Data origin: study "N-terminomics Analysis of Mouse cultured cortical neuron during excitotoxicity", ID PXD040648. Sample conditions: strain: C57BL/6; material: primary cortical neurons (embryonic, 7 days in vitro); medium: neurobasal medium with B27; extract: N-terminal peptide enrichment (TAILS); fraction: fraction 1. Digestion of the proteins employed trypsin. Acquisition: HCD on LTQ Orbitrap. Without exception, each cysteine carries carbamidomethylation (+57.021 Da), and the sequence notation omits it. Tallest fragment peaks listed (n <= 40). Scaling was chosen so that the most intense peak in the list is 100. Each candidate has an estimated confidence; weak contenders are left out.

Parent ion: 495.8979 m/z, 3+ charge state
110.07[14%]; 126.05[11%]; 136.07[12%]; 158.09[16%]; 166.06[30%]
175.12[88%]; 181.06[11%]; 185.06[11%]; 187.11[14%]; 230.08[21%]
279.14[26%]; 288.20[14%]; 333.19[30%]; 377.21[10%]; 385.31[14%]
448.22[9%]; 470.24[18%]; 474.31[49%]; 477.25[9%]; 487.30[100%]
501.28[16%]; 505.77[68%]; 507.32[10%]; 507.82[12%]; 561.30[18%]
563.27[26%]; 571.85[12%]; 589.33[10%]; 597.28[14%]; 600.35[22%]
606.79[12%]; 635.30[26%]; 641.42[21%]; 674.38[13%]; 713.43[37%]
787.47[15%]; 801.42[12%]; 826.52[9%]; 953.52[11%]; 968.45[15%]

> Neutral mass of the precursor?
1484.672 Da; that is (m/z − 1.00728) times 3.

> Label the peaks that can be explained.
175.12 (y1), 597.28 (y4), 377.21 (y5++), 470.24 (y6++), 505.77 (y7++), 563.27 (y8++), 606.79 (y9++), 635.30 (y10++), 158.09 (y1-NH3), 136.07 (immonium Y)

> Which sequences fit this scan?
ESGSDAWK(me2)QYMR - 90%

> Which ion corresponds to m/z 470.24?
Ion y6++ is the peak at m/z 470.24: the last 6 residues (WKQYMR), charge 2+.

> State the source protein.
Alpha-aminoadipic semialdehyde dehydrogenase (Aldh7a1, Q9DBF1), residues 507 to 518.

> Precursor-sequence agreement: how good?
Calculation gives m/z 495.8979, hence an error of 0.0 ppm.